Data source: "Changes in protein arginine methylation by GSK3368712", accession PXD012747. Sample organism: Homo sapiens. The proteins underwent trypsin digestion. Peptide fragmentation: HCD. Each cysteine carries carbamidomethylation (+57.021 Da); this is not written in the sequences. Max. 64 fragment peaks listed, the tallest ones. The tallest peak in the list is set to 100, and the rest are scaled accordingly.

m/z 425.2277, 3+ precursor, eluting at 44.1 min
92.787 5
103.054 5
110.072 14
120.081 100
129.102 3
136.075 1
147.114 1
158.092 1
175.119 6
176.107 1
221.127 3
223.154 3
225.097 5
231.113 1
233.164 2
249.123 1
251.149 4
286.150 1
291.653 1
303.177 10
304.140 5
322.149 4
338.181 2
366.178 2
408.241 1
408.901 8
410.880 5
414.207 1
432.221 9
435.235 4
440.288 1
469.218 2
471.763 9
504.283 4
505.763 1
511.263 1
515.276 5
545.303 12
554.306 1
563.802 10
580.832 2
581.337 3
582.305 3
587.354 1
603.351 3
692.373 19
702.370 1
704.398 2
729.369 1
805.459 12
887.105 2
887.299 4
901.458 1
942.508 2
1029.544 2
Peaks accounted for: 175.12 y1, 303.18 y2, 432.22 y3, 545.30 y4, 692.37 y5, 805.46 y6, 942.51 y7, 471.76 y7²⁺, 1029.54 y8, 515.28 y8²⁺, 563.80 y9²⁺, 469.22 b4, 582.31 b5, 291.65 b5²⁺, 729.37 b6, 158.09 y1-NH3, 286.15 y2-NH3, 414.21 y3-H2O, 338.18 y5-NH3²⁺, 554.31 a5, 223.15 HL-CO internal, 225.10 SH internal, 251.15 HL internal, 304.14 PSH-H2O internal, 322.15 PSH internal, 435.24 PSHL internal, 110.07 immonium H, 120.08 immonium F
Candidate sequences: {"FPSHLFLEQR": 0.99}
PTMs: none
Formula: C60H88N16O15
Monoisotopic mass: 1272.6615 Da
Precursor mass error: -0.2 ppm
Matched intensity: 79%
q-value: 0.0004
Protein: RNA-binding protein 33 (RBM33, Q96EV2)
Position in protein: 471-480
Organism: Homo sapiens
Precursor neutral mass: 1272.661 Da
Residues whose order the peaks leave open: none